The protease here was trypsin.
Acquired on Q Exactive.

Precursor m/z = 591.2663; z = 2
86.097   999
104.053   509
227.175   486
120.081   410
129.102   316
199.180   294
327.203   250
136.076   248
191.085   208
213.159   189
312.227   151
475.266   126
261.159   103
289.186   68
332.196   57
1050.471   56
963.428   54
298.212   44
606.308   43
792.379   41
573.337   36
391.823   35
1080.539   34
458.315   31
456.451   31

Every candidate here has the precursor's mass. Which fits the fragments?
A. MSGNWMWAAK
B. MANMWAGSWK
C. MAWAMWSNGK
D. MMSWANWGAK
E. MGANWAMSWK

MSGNWMWAAK, choice A. Looking at matched b and y ions, we get 5 for A, 1 for B, 1 for C, 1 for D and 1 for E.

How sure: high
Marked peaks:
mz,ion
289.186,y3
475.266,y4
606.308,y5
792.379,y6
1050.471,y9
129.102,y1-H2O
191.085,a2
104.053,imm. M